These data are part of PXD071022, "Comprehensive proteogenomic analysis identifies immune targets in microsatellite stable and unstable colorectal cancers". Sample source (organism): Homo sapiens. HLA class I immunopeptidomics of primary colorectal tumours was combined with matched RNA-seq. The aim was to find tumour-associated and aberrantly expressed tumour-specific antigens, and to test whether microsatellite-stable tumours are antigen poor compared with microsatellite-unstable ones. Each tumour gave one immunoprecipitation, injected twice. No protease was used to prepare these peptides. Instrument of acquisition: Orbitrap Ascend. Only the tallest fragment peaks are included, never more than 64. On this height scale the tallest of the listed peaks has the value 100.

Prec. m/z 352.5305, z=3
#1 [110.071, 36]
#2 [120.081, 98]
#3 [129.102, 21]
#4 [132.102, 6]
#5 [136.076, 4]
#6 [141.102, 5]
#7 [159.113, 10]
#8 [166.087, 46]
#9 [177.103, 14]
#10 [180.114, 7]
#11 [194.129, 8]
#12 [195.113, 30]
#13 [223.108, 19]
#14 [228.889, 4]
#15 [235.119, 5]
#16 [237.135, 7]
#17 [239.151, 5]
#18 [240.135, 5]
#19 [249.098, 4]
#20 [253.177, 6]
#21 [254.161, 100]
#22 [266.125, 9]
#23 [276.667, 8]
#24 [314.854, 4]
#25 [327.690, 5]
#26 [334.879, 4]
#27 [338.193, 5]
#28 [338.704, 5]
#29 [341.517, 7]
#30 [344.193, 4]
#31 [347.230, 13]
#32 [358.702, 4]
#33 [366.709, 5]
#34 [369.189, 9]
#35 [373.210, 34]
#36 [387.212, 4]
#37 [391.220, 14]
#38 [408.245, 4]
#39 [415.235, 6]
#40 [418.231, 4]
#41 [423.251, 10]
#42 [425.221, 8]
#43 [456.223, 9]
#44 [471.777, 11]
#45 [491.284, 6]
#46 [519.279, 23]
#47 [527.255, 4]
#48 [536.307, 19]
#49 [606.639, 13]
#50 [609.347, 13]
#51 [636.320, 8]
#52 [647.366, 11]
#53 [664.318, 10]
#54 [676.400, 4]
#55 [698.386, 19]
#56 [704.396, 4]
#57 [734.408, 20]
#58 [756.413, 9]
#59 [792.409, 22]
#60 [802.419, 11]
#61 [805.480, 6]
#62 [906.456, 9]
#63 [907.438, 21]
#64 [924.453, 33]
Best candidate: RPHQKSVGF
Confidence: almost certain
Modifications: none | Cleavages seen: 6 of 8 | Protein: Ubiquitin carboxyl-terminal hydrolase 7 (USP7, Q93009) | Stretches of unproven order: R1-P2, K5-S6
Peak annotations:
| m/z | ion |
|---|---|
| 254.161 | b2 |
| 120.081 | immonium F |
| 166.087 | y1 |
| 110.071 | immonium H |
| 373.210 | b3-H2O |
| 519.279 | b4 |
| 734.408 | b6 |
| 223.108 | y2 |
| 391.220 | b3 |
| 802.419 | y7 |
| 266.125 | int(HQ) |
| 237.135 | b2-NH3 |
| 491.284 | a4 |
| 235.119 | int(PH) |
| 358.702 | b6-H2O++ |
| 344.193 | int(QKS) |